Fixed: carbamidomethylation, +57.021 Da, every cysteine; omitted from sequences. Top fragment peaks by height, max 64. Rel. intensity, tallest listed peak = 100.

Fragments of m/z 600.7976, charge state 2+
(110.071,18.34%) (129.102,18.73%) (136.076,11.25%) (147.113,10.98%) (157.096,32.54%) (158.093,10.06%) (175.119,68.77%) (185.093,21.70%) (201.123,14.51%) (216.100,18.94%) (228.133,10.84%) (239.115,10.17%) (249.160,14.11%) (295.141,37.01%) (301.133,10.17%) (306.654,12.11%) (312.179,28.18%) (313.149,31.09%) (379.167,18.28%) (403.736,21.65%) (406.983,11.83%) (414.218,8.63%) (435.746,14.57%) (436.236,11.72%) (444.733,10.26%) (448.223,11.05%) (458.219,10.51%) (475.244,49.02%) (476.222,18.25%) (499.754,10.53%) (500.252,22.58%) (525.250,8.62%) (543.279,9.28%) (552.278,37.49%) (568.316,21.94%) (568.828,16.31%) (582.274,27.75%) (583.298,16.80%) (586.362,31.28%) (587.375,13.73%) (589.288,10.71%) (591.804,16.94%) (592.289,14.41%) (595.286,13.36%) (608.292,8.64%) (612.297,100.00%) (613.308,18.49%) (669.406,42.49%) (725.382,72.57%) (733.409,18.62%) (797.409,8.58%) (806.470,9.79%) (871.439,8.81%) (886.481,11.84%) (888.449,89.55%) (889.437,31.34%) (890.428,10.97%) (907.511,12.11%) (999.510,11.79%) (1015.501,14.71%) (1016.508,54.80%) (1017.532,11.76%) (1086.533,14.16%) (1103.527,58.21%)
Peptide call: PSQYLHYHR
Confidence in the match: very strong
Modifications: none
Precursor mass error: -2.4 ppm
Bonds covered: 8 of 8
Precursor neutral mass: 1199.581 Da
Cleavage: one end was not made by the enzyme
Order taken from the database: none
Assigned peaks: imm. H at 110.071; imm. Y at 136.076; a2 at 157.096; y1-NH3 at 158.093; y1 at 175.119; b2 at 185.093; internal SQ at 216.100; b3-H2O at 295.141; internal HY at 301.133; y4++ at 306.654; y2 at 312.179; b3 at 313.149; y6++ at 444.733; a4 at 448.223; y3-NH3 at 458.219; y3 at 475.244; b4 at 476.222; y7-NH3++ at 500.252; y8++ at 552.278; b5 at 589.288; precursor-H2O++ at 591.804; precursor-NH3++ at 592.289; y4 at 612.297; y5 at 725.382; y6 at 888.449; b7 at 889.437; y7 at 1016.508; y8-NH3 at 1086.533; y8 at 1103.527

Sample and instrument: The digesting enzyme was trypsin. Spectra were acquired on LTQ Orbitrap.